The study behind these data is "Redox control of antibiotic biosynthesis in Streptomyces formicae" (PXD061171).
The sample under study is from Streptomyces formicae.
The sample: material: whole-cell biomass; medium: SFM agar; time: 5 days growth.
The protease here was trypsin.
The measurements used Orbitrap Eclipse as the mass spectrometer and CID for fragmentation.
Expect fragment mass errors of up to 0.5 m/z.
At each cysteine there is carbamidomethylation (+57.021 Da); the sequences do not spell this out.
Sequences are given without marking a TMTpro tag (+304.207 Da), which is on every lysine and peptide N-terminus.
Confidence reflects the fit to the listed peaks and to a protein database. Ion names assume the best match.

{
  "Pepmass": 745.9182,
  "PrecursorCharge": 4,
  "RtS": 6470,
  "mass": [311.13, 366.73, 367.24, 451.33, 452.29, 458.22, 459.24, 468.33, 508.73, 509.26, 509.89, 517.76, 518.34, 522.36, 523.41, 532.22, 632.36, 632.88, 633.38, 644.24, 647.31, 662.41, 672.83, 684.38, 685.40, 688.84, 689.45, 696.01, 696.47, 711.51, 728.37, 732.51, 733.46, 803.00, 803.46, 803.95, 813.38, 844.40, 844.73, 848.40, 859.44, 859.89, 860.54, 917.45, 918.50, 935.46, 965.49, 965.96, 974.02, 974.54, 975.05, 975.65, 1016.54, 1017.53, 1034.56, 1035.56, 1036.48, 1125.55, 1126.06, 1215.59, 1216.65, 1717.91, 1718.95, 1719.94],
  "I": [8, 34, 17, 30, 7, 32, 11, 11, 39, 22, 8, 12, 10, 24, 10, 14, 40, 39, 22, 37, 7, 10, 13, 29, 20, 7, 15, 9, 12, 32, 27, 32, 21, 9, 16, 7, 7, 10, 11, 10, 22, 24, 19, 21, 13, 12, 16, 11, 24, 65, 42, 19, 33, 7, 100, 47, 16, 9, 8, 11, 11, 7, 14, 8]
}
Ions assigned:
- y1, 451.33
- y2, 522.36
- y4, 732.51
- y4++, 366.73
- y9++, 632.36
- y10++, 688.84
- y15++, 974.54
- b3, 662.41
- b5, 848.40
- b6, 935.46
- b6++, 468.33
- b7, 1034.56
- b7++, 517.76
- b10++, 672.83
- b12++, 803.00
- b13, 1717.91
- b13++, 859.89
- b18++, 1125.55
- b6-H2O, 917.45
- b7-H2O, 1016.54
- y1 M+1, 452.29
- y2 M+1, 523.41
- b6-H2O M+1, 918.50
- b7-H2O M+1, 1017.53
- b7 M+1, 1035.56
Peptide: ELDADSVPVNFLIPFEGTPLAK (firm)
Elemental formula: C126[13C]14H220N26[15N]4O40
Calculated monoisotopic mass: 2979.6454 Da
Matched intensity: 46%
Bonds covered: 10 of 21
Species: Streptomyces formicae
Order not fixed by the main ion series: E1-D3, A4-D5, P8-N10, F11-L12, P14-T18, P19-L20